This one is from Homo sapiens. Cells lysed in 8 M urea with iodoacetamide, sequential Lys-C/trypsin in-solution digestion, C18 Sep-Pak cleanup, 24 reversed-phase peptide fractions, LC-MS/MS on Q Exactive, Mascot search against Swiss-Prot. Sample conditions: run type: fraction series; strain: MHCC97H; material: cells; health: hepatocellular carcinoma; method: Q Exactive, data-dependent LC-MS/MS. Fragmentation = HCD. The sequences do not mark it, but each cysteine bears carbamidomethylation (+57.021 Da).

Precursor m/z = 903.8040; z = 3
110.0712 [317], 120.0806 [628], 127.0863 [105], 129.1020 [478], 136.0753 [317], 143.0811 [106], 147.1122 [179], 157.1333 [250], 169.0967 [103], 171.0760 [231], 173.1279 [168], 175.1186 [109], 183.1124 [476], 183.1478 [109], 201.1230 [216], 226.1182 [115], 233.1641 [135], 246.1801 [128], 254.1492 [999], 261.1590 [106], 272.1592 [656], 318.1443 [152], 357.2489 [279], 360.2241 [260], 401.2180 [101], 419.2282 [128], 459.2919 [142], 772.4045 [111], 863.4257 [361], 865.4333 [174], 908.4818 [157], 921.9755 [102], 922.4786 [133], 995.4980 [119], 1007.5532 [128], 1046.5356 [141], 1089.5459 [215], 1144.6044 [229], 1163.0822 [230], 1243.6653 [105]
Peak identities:
110.0712  Imm-H
120.0806  Imm-F
129.1020  y1-H2O
136.0753  Imm-Y
147.1122  y1
173.1279  a2
183.1124  b2-H2O
201.1230  b2
233.1641  internal IF-CO
246.1801  y2
254.1492  b3-H2O
261.1590  internal IF
272.1592  b3
360.2241  y3
419.2282  internal SAIF
459.2919  y4
772.4045  y13^2
865.4333  y15^2
908.4818  y8
921.9755  y16^2
922.4786  y16^2 13C
995.4980  y17^2
1007.5532  y9
1089.5459  y19^2
1144.6044  y10
1163.0822  y20^2
1243.6653  y11
Candidate: ISAIFSTFIGEHYVHVNATYVNVK (very high, 99%)
Mods: none | Elemental formula: C127H189N31O35 | Theoretical neutral mass: 2708.3962 Da | Error: -2.2 ppm | Protein: Hepatocyte growth factor receptor (MET, P08581) | Residues: 1337-1360 | Organism: Homo sapiens | Order taken from the database: I1-S2, S6-T7, G10-E11, H12-Y13, N17-Y20